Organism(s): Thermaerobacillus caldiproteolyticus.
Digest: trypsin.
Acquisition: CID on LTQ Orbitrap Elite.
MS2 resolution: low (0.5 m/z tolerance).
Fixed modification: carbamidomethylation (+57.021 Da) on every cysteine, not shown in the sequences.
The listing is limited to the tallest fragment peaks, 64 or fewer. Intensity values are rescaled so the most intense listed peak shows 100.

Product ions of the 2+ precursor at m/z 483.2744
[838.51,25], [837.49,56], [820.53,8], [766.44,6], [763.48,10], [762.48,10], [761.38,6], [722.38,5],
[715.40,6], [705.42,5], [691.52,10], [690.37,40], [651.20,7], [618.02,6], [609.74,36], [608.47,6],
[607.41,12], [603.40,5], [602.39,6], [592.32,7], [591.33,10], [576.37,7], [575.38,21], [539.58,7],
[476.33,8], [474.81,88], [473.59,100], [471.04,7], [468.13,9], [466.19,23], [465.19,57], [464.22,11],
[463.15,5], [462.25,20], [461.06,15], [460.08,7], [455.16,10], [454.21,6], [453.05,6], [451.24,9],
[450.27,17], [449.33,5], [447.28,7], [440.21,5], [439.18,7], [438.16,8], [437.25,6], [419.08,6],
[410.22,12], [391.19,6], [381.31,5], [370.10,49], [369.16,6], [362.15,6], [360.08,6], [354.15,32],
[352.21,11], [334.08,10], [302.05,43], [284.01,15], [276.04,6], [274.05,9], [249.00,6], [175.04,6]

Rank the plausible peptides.
KFDLSSLR (very high, 99%)

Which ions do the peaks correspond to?
175.04 -> y1+ | 391.19 -> b3+ | 410.22 -> y7-H2O++ | 462.25 -> y4+ | 463.15 -> y4+ 13C | 476.33 -> a4+ | 575.38 -> y5+ | 576.37 -> y5+ 13C | 591.33 -> b5+ | 690.37 -> y6+ | 691.52 -> y6+ 13C | 763.48 -> a7+ | 820.53 -> y7-NH3+ | 837.49 -> y7+ | 838.51 -> y7+ 13C

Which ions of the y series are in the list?
y1, y4, y5, y6 and y7.

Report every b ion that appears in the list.
b3 and b5.

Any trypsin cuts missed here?
Uncut after K1; total 1.

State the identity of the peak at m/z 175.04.
The ion y1+ gives the peak at m/z 175.04; it corresponds to the last residue (R), charge 1+.